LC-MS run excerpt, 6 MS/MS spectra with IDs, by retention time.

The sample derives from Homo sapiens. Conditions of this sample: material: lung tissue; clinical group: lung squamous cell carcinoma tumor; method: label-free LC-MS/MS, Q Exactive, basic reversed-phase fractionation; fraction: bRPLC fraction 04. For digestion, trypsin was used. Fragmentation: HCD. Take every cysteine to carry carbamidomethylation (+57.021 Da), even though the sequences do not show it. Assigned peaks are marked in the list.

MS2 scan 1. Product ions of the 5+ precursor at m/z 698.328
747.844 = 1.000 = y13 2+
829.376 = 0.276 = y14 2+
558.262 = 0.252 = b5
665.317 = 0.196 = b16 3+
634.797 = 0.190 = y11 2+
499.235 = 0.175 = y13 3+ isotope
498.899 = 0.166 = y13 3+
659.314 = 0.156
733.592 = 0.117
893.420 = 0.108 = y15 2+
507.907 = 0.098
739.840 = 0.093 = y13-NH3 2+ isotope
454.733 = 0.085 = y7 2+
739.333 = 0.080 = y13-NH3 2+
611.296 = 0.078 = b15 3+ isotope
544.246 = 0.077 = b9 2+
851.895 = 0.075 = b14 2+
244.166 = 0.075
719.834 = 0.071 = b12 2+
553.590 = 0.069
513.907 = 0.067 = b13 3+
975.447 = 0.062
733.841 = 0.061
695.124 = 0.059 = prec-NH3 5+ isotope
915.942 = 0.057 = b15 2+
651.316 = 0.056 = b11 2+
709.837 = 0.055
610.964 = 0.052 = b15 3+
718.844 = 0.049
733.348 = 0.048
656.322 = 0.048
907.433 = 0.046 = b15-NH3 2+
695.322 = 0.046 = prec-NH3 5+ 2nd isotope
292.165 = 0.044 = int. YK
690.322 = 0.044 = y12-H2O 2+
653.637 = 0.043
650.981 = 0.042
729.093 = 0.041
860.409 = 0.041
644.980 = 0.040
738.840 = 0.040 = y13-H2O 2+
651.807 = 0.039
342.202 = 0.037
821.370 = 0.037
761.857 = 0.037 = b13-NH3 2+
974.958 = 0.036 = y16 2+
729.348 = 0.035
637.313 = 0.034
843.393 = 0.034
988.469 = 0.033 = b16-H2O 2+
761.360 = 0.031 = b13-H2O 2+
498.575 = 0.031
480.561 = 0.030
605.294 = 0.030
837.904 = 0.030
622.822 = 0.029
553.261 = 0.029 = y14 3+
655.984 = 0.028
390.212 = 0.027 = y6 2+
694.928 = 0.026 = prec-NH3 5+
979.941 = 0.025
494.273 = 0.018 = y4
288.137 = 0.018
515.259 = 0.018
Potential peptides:
  (+43.01)-SVGRDEREDITHTYKYPEGSSEEREAFTR (0.90)
Protein match: Protein-glutamine gamma-glutamyltransferase 2 (TGM2, P21980); Precursor neutral mass: 3486.604 Da

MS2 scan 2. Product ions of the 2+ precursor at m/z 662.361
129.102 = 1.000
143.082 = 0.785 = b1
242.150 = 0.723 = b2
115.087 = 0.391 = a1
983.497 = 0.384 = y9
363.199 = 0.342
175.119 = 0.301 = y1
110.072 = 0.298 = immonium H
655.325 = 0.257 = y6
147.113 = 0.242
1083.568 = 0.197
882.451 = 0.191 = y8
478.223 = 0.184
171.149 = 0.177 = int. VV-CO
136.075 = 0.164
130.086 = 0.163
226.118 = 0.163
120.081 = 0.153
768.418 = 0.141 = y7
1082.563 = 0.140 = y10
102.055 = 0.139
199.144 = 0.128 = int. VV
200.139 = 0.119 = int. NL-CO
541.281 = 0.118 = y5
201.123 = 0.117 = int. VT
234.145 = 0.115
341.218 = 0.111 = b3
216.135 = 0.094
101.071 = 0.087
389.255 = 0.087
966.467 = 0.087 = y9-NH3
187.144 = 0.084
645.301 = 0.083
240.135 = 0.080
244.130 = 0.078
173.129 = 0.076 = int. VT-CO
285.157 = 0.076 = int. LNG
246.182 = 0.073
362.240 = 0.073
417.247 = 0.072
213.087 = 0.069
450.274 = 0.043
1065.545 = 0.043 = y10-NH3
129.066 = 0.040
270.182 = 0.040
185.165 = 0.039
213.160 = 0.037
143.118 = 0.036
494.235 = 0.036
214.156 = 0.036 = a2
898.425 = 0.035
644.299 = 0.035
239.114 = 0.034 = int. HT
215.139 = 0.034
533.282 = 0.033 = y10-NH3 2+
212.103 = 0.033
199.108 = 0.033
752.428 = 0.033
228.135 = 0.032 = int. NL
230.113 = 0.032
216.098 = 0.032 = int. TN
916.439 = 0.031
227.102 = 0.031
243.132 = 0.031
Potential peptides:
  (+43.01)-VVVTNLNGHTAR (0.99)
Protein match: Elongator complex protein 2 (ELP2, Q6IA86); Precursor neutral mass: 1322.707 Da

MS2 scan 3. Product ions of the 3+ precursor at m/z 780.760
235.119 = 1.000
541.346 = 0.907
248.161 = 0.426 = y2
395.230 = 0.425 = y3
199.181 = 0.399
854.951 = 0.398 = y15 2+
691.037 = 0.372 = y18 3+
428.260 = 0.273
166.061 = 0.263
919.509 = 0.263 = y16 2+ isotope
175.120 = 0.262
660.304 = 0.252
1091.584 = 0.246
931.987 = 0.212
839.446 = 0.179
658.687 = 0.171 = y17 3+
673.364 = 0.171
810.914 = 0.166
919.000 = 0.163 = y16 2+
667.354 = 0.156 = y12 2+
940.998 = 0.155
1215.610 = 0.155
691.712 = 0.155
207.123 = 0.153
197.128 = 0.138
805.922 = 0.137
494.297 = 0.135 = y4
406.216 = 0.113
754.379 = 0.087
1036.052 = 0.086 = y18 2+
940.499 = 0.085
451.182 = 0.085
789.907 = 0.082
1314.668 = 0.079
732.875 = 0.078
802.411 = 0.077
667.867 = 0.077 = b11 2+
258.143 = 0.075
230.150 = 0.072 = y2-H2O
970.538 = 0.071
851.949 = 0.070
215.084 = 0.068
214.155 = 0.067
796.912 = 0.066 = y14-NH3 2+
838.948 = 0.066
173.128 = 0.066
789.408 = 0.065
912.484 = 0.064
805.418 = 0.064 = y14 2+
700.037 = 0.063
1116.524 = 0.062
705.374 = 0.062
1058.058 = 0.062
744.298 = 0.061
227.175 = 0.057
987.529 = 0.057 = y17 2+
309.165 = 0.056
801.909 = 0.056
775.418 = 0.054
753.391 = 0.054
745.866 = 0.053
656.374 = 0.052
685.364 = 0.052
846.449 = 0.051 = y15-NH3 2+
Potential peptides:
  (+43.01)-LLPHKVFEGNRPTNSIVFTK (0.90)
Protein match: Glucose-6-phosphate isomerase (GPI, P06744); Precursor neutral mass: 2339.258 Da

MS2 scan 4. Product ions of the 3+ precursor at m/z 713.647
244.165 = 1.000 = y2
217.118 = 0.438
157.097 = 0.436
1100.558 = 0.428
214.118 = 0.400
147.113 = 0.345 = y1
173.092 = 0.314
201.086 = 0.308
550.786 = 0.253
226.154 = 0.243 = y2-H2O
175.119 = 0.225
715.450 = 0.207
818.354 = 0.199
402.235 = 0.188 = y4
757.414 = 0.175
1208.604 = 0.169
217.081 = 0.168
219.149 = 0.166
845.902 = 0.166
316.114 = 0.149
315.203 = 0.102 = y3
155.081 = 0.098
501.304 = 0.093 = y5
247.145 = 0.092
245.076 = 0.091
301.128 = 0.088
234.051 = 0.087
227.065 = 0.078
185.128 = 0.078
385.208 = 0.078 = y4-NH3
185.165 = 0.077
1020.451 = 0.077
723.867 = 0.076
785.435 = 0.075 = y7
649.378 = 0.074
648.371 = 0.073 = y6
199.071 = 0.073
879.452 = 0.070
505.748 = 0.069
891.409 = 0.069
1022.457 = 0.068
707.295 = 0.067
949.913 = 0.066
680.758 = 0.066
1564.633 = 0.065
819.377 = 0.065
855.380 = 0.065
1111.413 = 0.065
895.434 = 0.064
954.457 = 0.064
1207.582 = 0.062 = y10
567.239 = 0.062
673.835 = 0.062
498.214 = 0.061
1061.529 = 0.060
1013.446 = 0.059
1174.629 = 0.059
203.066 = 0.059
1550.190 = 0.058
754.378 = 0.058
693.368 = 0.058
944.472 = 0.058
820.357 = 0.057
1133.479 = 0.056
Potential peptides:
  (+43.01)-AEDSGEYHCVYHFVSAPK (0.90)
Protein match: Neuroplastin (NPTN, Q9Y639); Precursor neutral mass: 2137.919 Da

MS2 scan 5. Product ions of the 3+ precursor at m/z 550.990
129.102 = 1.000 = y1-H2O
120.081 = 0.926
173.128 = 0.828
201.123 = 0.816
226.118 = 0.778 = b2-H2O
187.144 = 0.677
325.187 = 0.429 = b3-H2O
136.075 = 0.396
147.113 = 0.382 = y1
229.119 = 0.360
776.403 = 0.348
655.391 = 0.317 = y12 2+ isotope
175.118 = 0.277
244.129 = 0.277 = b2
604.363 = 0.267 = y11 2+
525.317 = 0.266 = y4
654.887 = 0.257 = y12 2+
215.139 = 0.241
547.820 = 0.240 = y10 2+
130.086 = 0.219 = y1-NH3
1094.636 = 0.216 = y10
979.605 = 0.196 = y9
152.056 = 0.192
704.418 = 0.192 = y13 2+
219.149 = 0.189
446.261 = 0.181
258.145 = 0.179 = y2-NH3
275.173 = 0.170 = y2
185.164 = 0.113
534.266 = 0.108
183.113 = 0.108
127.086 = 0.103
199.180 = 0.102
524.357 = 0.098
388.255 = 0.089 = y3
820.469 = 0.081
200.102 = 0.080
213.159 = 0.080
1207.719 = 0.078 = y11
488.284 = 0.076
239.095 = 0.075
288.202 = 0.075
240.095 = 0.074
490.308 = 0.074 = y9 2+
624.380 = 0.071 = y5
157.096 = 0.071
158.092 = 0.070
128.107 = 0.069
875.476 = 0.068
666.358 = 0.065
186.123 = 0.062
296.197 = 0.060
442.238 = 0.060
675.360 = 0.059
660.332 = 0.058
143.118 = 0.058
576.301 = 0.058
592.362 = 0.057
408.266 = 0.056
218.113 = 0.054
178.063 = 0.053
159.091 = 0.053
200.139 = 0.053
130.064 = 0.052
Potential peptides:
  (+43.01)-SIVTLDGGKLVHLQK (0.99)
Protein match: Fatty acid-binding protein, heart (FABP3, P05413); Precursor neutral mass: 1649.948 Da

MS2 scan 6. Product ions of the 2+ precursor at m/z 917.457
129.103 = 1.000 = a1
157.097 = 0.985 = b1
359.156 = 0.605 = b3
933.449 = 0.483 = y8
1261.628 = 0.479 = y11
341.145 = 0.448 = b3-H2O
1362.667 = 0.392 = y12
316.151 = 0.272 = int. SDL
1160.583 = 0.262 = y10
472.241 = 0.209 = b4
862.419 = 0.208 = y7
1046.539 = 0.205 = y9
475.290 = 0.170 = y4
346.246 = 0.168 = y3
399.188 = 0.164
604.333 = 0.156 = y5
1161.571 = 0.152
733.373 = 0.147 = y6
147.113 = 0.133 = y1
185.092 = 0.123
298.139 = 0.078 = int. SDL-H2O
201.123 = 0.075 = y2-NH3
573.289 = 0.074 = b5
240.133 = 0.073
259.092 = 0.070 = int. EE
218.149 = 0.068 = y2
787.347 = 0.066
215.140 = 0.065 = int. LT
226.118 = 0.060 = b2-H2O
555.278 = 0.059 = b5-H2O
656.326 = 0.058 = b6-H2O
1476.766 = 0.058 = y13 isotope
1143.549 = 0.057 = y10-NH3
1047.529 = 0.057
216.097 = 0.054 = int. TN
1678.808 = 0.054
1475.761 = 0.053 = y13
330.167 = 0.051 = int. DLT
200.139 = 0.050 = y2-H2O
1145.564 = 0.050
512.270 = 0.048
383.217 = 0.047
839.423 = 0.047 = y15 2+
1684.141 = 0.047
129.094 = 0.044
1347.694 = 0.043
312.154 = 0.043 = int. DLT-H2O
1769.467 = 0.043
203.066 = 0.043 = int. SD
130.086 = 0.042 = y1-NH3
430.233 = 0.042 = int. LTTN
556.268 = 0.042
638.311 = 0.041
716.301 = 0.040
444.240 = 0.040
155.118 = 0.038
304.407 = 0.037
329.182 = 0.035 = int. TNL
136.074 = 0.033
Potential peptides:
  (+43.01)-ISDLTTNLAEEEEKAK (0.99)
Protein match: Myosin-11 (MYH11, P35749); Precursor neutral mass: 1832.899 Da